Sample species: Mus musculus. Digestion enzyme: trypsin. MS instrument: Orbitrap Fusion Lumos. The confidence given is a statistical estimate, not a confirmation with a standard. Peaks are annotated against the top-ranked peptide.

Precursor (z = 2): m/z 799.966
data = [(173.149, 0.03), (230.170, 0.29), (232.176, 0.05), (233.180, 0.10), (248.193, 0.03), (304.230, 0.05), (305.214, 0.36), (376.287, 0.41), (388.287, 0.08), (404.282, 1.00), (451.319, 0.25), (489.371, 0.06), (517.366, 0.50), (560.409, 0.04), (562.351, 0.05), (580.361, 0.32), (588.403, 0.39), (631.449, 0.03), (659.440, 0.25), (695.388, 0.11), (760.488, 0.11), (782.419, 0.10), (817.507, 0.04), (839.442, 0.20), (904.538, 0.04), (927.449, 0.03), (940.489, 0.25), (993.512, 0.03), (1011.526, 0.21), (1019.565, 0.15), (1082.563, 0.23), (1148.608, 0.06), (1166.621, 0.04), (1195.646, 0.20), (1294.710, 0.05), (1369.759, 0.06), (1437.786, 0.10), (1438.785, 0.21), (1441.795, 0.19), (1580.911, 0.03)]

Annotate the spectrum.
tag ion = 305.214; a1 = 376.287; b1 = 404.282; y1 = 451.319; a2 = 489.371; b2 = 517.366; a3 = 560.409; y2-H2O = 562.351; y2 = 580.361; b3 = 588.403; a4 = 631.449; b4 = 659.440; y3 = 695.388; b5 = 760.488; y4 = 782.419; b6 = 817.507; y5 = 839.442; b7 = 904.538; y6 = 940.489; y7-H2O = 993.512; y7 = 1011.526; b8 = 1019.565; y8 = 1082.563; b9 = 1148.608; y9 = 1195.646

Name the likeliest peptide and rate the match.
- [TMTpro]-VIAATGSDEK[TMTpro] - 0.99

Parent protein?
Quinone oxidoreductase-like protein 2 (Cryzl2, Q3UNZ8), residues 192 to 201.

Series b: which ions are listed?
b1, b2, b3, b4, b5, b6, b7, b8 and b9.

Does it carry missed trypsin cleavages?
Zero.